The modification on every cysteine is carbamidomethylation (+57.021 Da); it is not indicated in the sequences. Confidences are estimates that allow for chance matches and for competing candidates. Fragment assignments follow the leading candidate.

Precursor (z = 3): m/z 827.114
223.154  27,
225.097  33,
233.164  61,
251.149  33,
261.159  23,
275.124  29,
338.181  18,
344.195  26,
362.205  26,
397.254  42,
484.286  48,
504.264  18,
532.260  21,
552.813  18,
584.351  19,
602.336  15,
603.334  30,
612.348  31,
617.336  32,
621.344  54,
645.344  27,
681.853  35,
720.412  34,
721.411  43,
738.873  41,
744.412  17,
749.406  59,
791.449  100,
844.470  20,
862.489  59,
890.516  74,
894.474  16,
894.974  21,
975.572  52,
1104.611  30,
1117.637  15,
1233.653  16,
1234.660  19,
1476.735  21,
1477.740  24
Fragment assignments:
| m/z | ion |
|---|---|
| 223.154 | internal IH-CO |
| 225.097 | internal HS |
| 233.164 | a2 |
| 251.149 | internal IH |
| 261.159 | b2 |
| 275.124 | internal HH |
| 338.181 | internal SHL |
| 344.195 | b3-H2O |
| 362.205 | b3 |
| 397.254 | y3 |
| 484.286 | y4 |
| 552.813 | b9²⁺ |
| 584.351 | a5 |
| 603.334 | y5-H2O |
| 612.348 | b5 |
| 617.336 | b10²⁺ |
| 621.344 | y5 |
| 681.853 | b11²⁺ |
| 720.412 | y6 |
| 721.411 | a6 |
| 738.873 | b12²⁺ |
| 749.406 | b6 |
| 791.449 | y7 |
| 862.489 | b7 |
| 890.516 | y8 |
| 975.572 | b8 |
| 1104.611 | b9 |
| 1117.637 | y10 |
| 1233.653 | b10 |
| 1234.660 | b10+i |
| 1476.735 | b12 |
| 1477.740 | b12+i |
Candidates:
#1 IFTIHHIIEEENLVAVHSHLK (confidence 99%)
Molecular formula: C114H179N31O31
Theoretical neutral mass: 2478.3383 Da
Intensity explained: 88%
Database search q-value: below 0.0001
Protein's organism: Flavobacterium johnsoniae
Precursor neutral mass: 2478.320 Da

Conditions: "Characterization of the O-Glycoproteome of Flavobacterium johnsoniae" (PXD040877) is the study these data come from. Biological source: Flavobacterium johnsoniae UW101. Conditions of this sample: strain: UW101; material: soluble fraction; extract: SDS-PAGE gel bands, trypsin digest. The protease used was trypsin. The mass spectrometer was Orbitrap Fusion Lumos.